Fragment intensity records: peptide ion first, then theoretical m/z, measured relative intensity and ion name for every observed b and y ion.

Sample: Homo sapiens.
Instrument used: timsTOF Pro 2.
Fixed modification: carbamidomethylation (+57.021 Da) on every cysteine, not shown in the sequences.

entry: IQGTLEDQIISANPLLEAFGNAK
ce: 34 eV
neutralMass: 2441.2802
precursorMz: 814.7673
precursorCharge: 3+
mz: [389.214,400.219,513.303,530.295,536.283,587.317,607.320,642.346,666.351,722.893,736.362,757.373,849.446,885.431,962.531,965.499,998.515,1059.583,1111.599,1173.626,1198.631,1244.663,1269.668,1331.695]
abundance: [685,371,999,894,193,725,983,467,733,459,749,991,548,314,282,725,652,652,298,185,105,177,81,354]
ann: ["y4","b4","b5","y10++","y5","y11++","y6","b6","y13++","y14++","y7","b7","y8","b8","y9","y18++","b9","y10","b10","y11","b11","y12","b12","y13"]

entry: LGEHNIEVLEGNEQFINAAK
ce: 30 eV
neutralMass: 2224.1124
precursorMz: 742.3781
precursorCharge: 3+
mz: [300.155,446.730,516.314,567.793,596.304,610.799,663.382,664.341,717.847,855.410,892.452,920.484,1005.536,1034.526,1091.548,1191.600,1220.591]
abundance: [525,999,165,520,335,726,304,196,386,386,412,139,273,51,185,129,180]
ann: ["b3","b8++","y5","b10++","b11++","y11++","y6","b6","b13++","b15++","b8","y8","b9","y9","y10","b11","y11"]

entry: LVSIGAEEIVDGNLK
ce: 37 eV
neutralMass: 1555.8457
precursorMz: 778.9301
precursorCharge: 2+
mz: [213.160,300.192,374.240,431.261,470.297,541.334,546.288,645.357,670.377,758.441,799.420,887.483,912.504,1011.572,1016.526,1087.563,1144.584,1257.668,1344.701,1443.769]
abundance: [343,485,798,738,462,440,343,522,89,500,350,477,224,604,320,410,522,999,723,306]
ann: ["b2","b3","y3","y4","b5","b6","y5","y6","b7","y7","b8","y8","b9","b10","y9","y10","y11","y12","y13","y14"]

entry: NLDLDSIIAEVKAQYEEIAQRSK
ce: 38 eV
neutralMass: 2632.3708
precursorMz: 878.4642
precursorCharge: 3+
mz: [456.245,518.305,571.272,589.342,658.304,725.886,771.388,775.420,875.460,932.002,1032.060,1089.574,1122.573,1183.620,1203.629]
abundance: [617,547,417,547,200,547,235,834,878,747,356,582,96,313,999]
ann: ["b4","y4","b5","y5","b6","y12++","b7","y13++","y15++","y16++","y18++","y19++","b20++","b11","y21++"]

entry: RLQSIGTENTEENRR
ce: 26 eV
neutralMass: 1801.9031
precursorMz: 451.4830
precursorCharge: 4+
mz: [270.192,287.656,398.251,402.702,445.263,459.723,485.283,524.244,574.306,574.768,598.367,603.279,615.310,655.389,659.821,703.337,703.348,756.436,804.396,918.439,1047.481,1205.551]
abundance: [13,138,169,172,84,118,234,244,96,212,112,999,95,128,70,82,81,46,124,13,76,36]
ann: ["b2","y4++","b3","y6++","y3","y7++","b4","y8++","y4","y9++","b5","y10++","b11++","b6","y11++","y12++","y5","b7","y6","y7","y8","y10"]

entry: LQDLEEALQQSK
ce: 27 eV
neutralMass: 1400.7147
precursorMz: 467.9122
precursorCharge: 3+
mz: [357.177,362.203,470.261,490.262,599.304,603.346,674.383,728.346,803.426,932.468]
abundance: [532,447,151,158,309,999,506,348,302,401]
ann: ["b3","y3","b4","y4","b5","y5","y6","b6","y7","y8"]